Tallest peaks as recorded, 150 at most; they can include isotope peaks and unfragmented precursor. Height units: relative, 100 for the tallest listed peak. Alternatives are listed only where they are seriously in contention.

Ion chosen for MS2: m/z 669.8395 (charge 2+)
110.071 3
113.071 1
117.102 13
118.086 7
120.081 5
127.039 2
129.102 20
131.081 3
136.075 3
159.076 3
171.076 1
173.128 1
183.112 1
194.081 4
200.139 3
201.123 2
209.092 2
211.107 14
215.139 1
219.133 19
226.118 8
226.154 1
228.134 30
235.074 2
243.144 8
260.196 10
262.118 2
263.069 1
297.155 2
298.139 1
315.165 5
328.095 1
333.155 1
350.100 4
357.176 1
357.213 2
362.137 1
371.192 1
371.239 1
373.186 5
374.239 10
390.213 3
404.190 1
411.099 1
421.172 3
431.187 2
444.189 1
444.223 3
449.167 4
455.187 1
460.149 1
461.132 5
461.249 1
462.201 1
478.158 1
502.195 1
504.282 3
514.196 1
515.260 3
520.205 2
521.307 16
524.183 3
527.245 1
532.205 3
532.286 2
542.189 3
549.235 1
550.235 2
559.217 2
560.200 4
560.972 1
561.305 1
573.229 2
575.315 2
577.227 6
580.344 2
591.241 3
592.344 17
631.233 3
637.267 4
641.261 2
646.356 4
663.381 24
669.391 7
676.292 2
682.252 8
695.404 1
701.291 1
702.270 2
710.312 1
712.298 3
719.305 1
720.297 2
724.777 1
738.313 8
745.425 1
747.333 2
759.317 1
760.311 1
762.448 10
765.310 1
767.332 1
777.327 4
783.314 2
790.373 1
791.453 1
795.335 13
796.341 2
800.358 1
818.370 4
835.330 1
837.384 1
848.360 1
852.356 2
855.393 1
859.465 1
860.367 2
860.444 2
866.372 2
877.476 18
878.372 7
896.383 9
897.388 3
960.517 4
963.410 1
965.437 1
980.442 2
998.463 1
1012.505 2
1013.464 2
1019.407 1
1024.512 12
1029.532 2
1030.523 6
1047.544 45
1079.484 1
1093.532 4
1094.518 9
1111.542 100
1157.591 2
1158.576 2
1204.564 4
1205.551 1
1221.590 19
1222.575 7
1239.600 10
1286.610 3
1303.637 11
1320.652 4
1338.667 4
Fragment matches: 260.196 = y(2) +KI, 374.239 = y(3) +N, 521.307 = y(4) +F, 592.344 = y(5) +A, 663.381 = y(6) +A, 762.448 = y(7) +V, 877.476 = y(8) +D, 1024.512 = y(9) +M[Oxidation], 1111.542 = y(10) +S, 1239.600 = y(11) +Q, 228.134 = b(2) +VQ, 315.165 = b(3) +S, 462.201 = b(4) +M[Oxidation], 577.227 = b(5) +D, 676.292 = b(6) +V, 747.333 = b(7) +A, 818.370 = b(8) +A, 965.437 = b(9) +F, 1079.484 = b(10) +N, 357.213 = y(3)-NH3, 504.282 = y(4)-NH3, 575.315 = y(5)-NH3, 646.356 = y(6)-NH3, 745.425 = y(7)-NH3, 859.465 = y(8)-H2O, 860.444 = y(8)-NH3, 960.517 = y(9)-CH4SO, 1047.544 = y(10)-CH4SO, 1093.532 = y(10)-H2O, 1094.518 = y(10)-NH3, 1221.590 = y(11)-H2O, 1222.575 = y(11)-NH3, 211.107 = b(2)-NH3, 297.155 = b(3)-H2O, 298.139 = b(3)-NH3, 444.189 = b(4)-H2O, 559.217 = b(5)-H2O, 560.200 = b(5)-NH3, 800.358 = b(8)-H2O, 200.139 = a(2), 549.235 = a(5), 790.373 = a(8), 1338.667 = p, 235.074 = SM[Oxidation] internal, 243.144 = NK internal, 262.118 = FN internal, 263.069 = M[Oxidation]D internal, 333.155 = AFN internal, 350.100 = SM[Oxidation]D internal, 357.176 = DVAA internal, 362.137 = M[Oxidation]DV internal, 390.213 = FNK internal, 404.190 = AAFN internal, 449.167 = SM[Oxidation]DV internal, 461.249 = AFNK internal, 478.158 = QSM[Oxidation]D internal, 120.081 = imm F
Peptide: VQSM[Oxidation]DVAAFNKI
Match probability: 99%
Formula: C58H95N15O19S
Theoretical neutral mass: 1337.6649 Da
Precursor mass error: -0.4 ppm
Intensity explained: 61%
Measured neutral mass: 1337.664 Da
Stretches of unproven order: K11-I12

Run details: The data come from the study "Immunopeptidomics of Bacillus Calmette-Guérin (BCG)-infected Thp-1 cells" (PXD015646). The sample: organism: Homo sapiens infected with Mycobacterium bovis BCG; strain: THP-1; material: macrophage-like cells (PMA-differentiated); treatment: infection with BCG-GFP; extract: HLA class I-bound peptides (W6/32 immunoprecipitation); fraction: pooled even HPLC fractions. Take into account that no protease digestion was applied to these peptides. Which instrument? Orbitrap Fusion Lumos.